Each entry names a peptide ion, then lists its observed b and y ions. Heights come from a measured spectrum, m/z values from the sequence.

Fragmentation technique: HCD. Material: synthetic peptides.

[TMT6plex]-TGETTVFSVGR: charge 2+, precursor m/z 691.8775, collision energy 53
175.119 999 y1
232.140 320 y2
331.218 440 b1
388.239 300 b2
418.241 150 y4
517.282 639 b3
565.309 80 y5
618.330 420 b4
664.378 40 y6
719.377 450 b5
765.425 20 y7
818.446 90 b6
866.473 20 y8
965.514 10 b7
1052.537 20 y10

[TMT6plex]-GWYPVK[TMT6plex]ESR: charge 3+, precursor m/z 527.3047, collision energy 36
175.119 380 y1
262.151 959 y2
287.192 130 b1
374.729 20 y4++
391.194 40 y3
424.264 10 y5++
472.790 210 y6++
473.271 390 b2
595.360 290 b6++
636.334 619 b3
647.361 110 y8++
659.882 999 b7++
703.398 500 b8++
733.387 20 b4
748.451 50 y4
832.456 90 b5
944.573 250 y6
1107.636 40 y7

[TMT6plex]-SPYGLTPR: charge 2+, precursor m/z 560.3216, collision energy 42
175.119 404 y1
272.172 521 y2
317.202 999 b1
373.219 64 y3
402.224 21 y7++
414.255 32 b2
486.303 32 y4
543.325 128 y5
577.318 128 b3
634.340 765 b4
706.388 96 y6
747.424 330 b5
803.441 414 y7
848.472 106 b6

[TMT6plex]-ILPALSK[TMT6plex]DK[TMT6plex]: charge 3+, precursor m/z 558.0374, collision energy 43
343.254 999 b1
376.276 579 y1
424.784 30 y3++
456.338 669 b2
468.300 110 y4++
491.303 160 y2
524.842 110 y5++
553.391 20 b3
560.361 80 y6++
591.405 20 b7++
608.887 839 y7++
624.428 110 b4
648.918 90 b8++
665.429 290 y8++
737.512 50 b5
824.544 20 b6
848.561 30 y3
935.593 70 y4
1048.677 20 y5
1119.714 30 y6
1216.767 90 y7

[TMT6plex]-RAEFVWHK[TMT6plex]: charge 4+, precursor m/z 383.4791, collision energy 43
193.639 70 b1++
229.158 40 b2++
257.171 140 y2++
293.679 999 b3++
350.211 10 y3++
367.213 230 b4++
376.276 669 y1
386.271 50 b1
416.748 60 b5++
457.308 20 b2
509.787 10 b6++
513.335 140 y2
586.351 140 b3
699.414 10 y3
733.419 100 b4
832.488 20 b5

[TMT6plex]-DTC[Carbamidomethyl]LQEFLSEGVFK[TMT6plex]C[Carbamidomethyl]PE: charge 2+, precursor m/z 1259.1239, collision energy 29
245.113 60 y2
345.197 260 b1
405.144 50 y3
446.245 100 b2
606.275 140 b3
719.360 170 b4
762.402 220 y4
847.418 280 b5
909.470 280 y5
976.461 340 b6
1008.539 60 y6
1057.056 599 b14++
1065.560 310 y7
1123.529 460 b7
1137.071 999 b15++
1194.603 210 y8
1236.613 300 b8
1281.635 290 y9
1323.645 70 b9
1394.719 120 y10
1452.688 120 b10
1509.709 60 b11
1541.787 130 y11
1608.778 100 b12
1670.830 60 y12
1798.888 60 y13

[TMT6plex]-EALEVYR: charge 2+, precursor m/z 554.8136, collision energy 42
175.119 999 y1
338.182 110 y2
359.213 290 b1
430.250 350 b2
437.251 220 y3
543.334 350 b3
566.293 40 y4
672.377 639 b4
679.377 30 y5
750.414 140 y6
771.445 130 b5